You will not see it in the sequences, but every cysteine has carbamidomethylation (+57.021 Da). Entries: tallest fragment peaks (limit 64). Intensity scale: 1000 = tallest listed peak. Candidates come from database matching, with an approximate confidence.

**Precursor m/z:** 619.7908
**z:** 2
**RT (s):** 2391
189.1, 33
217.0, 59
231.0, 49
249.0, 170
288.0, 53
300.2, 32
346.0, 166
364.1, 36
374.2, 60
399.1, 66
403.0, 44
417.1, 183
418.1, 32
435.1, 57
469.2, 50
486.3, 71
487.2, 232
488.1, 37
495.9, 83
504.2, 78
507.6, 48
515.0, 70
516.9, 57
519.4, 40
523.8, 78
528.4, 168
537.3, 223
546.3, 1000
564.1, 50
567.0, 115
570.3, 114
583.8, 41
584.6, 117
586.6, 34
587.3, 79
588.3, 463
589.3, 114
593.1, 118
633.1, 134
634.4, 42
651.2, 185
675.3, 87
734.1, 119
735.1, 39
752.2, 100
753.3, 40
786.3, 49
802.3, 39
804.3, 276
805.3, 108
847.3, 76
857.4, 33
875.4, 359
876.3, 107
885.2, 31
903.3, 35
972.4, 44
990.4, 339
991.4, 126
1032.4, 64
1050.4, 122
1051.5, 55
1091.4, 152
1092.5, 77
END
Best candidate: STGKITSEADTE, probability 0.99
Elemental formula: C49H83N13O24 | Calculated mass: 1237.5674 Da | Bond coverage: 9 of 11 | Protein: Eukaryotic translation initiation factor 4 gamma (tif471, Q10475) | Order not fixed by the main ion series: S1-T2, G3-K4
Peak annotations: y2 249.0, y3 364.1, y4 435.1, y5 564.1, y6 651.2, y7 752.2, y10 1050.4, b2 189.1, b4 374.2, b5 487.2, b6 588.3, b7 675.3, b8 804.3, b9 875.4, b10 990.4, b10^2 495.9, b11 1091.4, b11^2 546.3, y2-H2O 231.0, y4-H2O 417.1, y6-H2O 633.1, y7-H2O 734.1, y8-H2O 847.3, y10-H2O 1032.4, b5-H2O 469.2, b6-H2O 570.3, b8-H2O 786.3, b9-H2O 857.4, b10-H2O 972.4, y3-H2O or a4 346.0, y4-H2O 13C 418.1, b5 13C 488.1, b6 13C 589.3, y7-H2O 13C 735.1, y7 13C 753.3, b8 13C 805.3, b9 13C 876.3, b10 13C 991.4, y10 13C 1051.5, b11 13C 1092.5

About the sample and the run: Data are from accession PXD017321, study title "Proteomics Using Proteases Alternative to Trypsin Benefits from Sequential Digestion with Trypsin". In terms of species, the sample is from Schizosaccharomyces pombe OY26. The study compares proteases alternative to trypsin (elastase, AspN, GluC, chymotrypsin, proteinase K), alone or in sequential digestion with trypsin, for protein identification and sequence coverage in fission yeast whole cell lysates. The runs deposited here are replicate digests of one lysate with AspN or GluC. Cells lysed in RIPA with protease inhibitors, short in-gel run on 4-12% Bis-Tris gel, reduction/alkylation, in-gel digestion (AspN or GluC, 16 h), C18 StageTip desalting; nanoLC C18 110 min gradient, Orbitrap Elite, top-20 CID in ion trap. Experimental condition: strain: oy26; material: whole cell lysate; extract: in-gel digest with GluC. The proteins underwent Glu-C digestion. The measurements used LTQ Orbitrap Elite as the mass spectrometer and CID for fragmentation. MS2 resolution: low (0.5 m/z tolerance).